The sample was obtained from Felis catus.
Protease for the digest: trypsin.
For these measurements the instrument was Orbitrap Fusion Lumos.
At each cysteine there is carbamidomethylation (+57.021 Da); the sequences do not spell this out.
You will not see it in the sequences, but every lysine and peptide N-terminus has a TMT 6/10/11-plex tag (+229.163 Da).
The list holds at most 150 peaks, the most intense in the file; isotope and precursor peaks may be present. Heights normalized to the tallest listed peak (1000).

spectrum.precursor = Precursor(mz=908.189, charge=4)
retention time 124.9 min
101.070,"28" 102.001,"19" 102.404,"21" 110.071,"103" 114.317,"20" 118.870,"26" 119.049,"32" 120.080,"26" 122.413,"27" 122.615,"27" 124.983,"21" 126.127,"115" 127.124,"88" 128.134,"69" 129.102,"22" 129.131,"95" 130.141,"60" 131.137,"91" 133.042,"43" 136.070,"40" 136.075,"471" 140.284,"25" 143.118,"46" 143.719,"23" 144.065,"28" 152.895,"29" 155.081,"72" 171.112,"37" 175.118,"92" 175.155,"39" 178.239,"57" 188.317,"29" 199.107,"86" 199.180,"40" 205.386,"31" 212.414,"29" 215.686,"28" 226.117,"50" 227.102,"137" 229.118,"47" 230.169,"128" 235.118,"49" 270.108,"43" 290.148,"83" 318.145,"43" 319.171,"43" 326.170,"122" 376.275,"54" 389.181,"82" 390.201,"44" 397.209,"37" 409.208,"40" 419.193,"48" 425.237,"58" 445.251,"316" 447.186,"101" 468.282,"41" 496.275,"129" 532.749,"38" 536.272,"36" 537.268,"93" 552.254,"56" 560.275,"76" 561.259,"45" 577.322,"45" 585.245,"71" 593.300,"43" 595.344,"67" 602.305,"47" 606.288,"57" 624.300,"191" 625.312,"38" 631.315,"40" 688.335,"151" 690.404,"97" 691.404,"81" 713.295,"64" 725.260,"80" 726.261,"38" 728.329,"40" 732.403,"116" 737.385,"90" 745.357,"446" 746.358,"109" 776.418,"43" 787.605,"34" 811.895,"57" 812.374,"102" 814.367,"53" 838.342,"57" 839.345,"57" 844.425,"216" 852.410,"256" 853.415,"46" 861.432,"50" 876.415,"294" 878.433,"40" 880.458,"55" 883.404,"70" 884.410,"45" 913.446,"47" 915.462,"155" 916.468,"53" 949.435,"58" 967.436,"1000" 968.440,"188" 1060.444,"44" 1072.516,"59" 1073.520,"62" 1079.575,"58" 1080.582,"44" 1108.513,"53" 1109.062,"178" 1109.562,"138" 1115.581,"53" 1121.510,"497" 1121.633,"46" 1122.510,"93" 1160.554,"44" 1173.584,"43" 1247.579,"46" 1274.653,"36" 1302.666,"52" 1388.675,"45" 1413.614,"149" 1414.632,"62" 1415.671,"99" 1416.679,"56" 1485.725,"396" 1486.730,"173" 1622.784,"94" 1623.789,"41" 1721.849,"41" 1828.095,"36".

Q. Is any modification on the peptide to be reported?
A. No modifications to list.

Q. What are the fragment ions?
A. 110.07: H immonium | 120.08: F immonium | 126.13: reporter ion | 127.12: reporter ion | 128.13: reporter ion | 129.13: reporter ion | 130.14: reporter ion | 131.14: reporter ion | 133.04: C(cam) immonium | 136.08: Y immonium | 143.12: VA-CO internal | 155.08: PG internal | 171.11: VA internal | 175.12: y1 | 199.11: EP-CO internal | 227.10: EP internal | 229.12: ID internal | 230.17: tag ion | 235.12: HP internal | 270.11: DPG internal | 318.15: PGY internal | 326.17: PEV internal | 390.20: b1 | 425.24: PEVV internal | 445.25: y4 | 447.19: PGYE internal | 496.28: PEVVA internal | 537.27: b2 | 560.28: y5 | 595.34: PEVVAV internal | 606.29: b3-H2O | 624.30: b3 | 631.32: y6 | 688.34: y7 | 728.33: y8-NH3 | 737.39: b4 | 745.36: y8 | 746.36: y8 13C | 811.90: y17²⁺ | 844.43: y9 | 852.41: b5 | 853.42: b5 13C | 861.43: y18²⁺ | 915.46: y10 | 916.47: y10 13C | 949.44: b6-H2O | 967.44: b6 | 968.44: b6 13C | 1109.06: y23²⁺ | 1109.56: y23²⁺ 13C | 1115.58: y12 | 1121.51: b8 | 1122.51: b8 13C | 1173.58: y24²⁺ | 1388.68: y15 | 1413.61: b10 | 1485.73: y16 | 1486.73: y16 13C | 1622.78: y17 | 1623.79: y17 13C | 1721.85: y18

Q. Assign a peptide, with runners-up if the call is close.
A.
1. CFSIDDPGYEPEVVAVHPSGETVAVGGADGNVR (near certain)

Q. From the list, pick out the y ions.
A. y1, y4, y5, y6, y7, y8, y9, y10, y12, y15, y16, y17, y18, y23 and y24.

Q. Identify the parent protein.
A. WD repeat domain 1 (WDR1, A0ABI7ZXA9), residues 438 to 470.